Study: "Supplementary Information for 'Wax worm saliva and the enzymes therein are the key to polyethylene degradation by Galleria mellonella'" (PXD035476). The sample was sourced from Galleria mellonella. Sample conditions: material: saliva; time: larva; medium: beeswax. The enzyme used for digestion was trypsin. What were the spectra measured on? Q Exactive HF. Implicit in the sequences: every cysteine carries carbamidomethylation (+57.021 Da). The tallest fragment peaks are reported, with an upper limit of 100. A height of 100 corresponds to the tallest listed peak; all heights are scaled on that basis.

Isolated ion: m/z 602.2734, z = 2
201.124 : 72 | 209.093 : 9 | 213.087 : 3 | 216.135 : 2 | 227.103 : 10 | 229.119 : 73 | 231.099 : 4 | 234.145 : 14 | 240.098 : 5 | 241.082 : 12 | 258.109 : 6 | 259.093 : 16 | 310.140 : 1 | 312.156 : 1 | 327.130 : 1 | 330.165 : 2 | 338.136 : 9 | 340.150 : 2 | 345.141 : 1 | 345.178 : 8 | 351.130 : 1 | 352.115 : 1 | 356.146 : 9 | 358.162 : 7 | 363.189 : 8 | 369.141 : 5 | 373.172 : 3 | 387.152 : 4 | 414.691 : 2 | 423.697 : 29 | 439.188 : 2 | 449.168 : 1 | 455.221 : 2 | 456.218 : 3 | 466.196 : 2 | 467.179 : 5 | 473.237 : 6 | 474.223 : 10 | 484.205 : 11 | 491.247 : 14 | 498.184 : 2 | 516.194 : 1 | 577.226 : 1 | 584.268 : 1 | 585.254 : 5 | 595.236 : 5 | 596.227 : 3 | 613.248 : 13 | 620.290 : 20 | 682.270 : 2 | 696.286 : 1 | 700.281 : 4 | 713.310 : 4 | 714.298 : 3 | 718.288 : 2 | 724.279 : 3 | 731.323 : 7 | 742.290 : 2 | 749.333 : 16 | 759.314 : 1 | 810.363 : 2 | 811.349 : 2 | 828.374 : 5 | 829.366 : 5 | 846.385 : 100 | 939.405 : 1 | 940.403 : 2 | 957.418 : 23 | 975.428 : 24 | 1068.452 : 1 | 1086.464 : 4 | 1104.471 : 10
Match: VEEPEEQESK 0.99
PTMs: none
Chemical formula: C49H78N12O23
Calculated monoisotopic mass: 1202.5303 Da
Precursor error: +1.6 ppm
Share of listed intensity explained: 90%
Backbone bonds with an ion: 8 of 9
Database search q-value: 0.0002
Precursor neutral mass: 1202.532 Da
Order not fixed by the main ion series: S9-K10
Marked peaks: a2+ = 201.124 | int EP-H2O = 209.093 | y2-H2O+ = 216.135 | int EP = 227.103 | b2+ = 229.119 | int EE-CO = 231.099 | y2+ = 234.145 | int EQ-H2O = 240.098 | int EE-H2O = 241.082 | int EQ = 258.109 | int EE = 259.093 | int QES-H2O = 327.130 | a3+ = 330.165 | int EEP-H2O = 338.136 | b3-H2O+ = 340.150 | int QES = 345.141 | y3-H2O+ = 345.178 | int EEP = 356.146 | b3+ = 358.162 | y3+ = 363.189 | int EEQ-H2O = 369.141 | int EEQ = 387.152 | y7-H2O++ = 414.691 | y7++ = 423.697 | y4-H2O+ = 473.237 | y4-NH3+ = 474.223 | int PEEQ = 484.205 | y4+ = 491.247 | int EEQE = 516.194 | int PEEQE = 613.248 | y5+ = 620.290 | int PEEQES = 700.281 | y6-H2O+ = 731.323 | y6+ = 749.333 | y7-H2O+ = 828.374 | y7-NH3+ = 829.366 | y7+ = 846.385 | y8-H2O+ = 957.418 | y8+ = 975.428 | y9-H2O+ = 1086.464 | y9+ = 1104.471